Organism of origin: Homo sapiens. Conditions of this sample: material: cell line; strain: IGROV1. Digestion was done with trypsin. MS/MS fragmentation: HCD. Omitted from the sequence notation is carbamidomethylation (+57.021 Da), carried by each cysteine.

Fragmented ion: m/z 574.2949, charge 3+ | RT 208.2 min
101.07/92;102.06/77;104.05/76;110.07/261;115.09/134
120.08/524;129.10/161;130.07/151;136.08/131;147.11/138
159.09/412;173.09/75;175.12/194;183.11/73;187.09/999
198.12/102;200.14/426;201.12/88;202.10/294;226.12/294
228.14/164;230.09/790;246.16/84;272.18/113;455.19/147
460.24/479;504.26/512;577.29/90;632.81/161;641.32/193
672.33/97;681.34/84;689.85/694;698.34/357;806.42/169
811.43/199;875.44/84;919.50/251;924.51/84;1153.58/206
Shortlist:
  (carb)-WLPQNDLLGHPMTR, high, 99%
Modified residues: carbamylation on the N-terminus | Explained intensity: 59%
Fragment ions:
175.12 y1+
504.26 y4+
641.32 y5+
698.34 y6+
811.43 y7+
924.51 y8+
1153.58 y10+
577.29 y10++
689.85 y12++
460.24 y12+++
230.09 b1+
632.81 y11-NH3++
681.34 y12-NH3++
202.10 a1+
198.12 PQ-CO internal
226.12 PQ internal
455.19 PQND internal
101.07 imm. Q
104.05 imm. M
110.07 imm. H
159.09 imm. W